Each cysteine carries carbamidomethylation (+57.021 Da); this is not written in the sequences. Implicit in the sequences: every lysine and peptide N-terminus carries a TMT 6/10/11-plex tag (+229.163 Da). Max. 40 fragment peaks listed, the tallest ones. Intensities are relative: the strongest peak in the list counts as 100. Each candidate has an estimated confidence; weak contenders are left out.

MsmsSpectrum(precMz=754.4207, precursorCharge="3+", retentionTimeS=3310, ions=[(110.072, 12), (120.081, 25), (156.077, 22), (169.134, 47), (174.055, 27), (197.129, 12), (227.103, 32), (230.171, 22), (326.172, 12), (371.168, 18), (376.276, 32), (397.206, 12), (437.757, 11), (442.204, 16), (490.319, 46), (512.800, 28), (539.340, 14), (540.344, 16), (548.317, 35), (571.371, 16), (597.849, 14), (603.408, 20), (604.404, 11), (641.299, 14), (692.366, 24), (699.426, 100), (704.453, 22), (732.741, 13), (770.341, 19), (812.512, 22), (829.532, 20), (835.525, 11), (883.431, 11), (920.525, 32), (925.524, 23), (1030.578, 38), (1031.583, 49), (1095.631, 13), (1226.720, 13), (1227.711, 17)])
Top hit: DLLQPEVAVALLEAQAGTGH
Chance of being right: 99%
Mods: only the fixed ones; Formula: C97[13C]4H166N25[15N]O32; Calculated monoisotopic mass: 2260.2266 Da; Mass error: +6.0 ppm; Peptide ends: one end was not made by the enzyme
Assigned peaks: 110.072: H immonium | 156.077: y1 | 230.171: tag ion | 326.172: PEV internal | 371.168: y4 | 397.206: PEVA internal | 442.204: y5 | 571.371: b3 | 641.299: y7 | 699.426: b4 | 770.341: y8 | 883.431: y9 | 925.524: b6 | 1095.631: b8

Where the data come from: Taxonomy: Rattus norvegicus. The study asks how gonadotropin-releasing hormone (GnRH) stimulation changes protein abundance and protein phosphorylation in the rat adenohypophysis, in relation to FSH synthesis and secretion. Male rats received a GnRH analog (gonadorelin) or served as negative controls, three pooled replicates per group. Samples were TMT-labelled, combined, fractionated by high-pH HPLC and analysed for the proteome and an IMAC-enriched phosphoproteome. Recorded for this sample: material: adenohypophysis; multiplexed conditions: negative control and GnRH (gonadorelin) treated. Digestion was done with trypsin. Instrument: Q Exactive HF; fragmentation: HCD.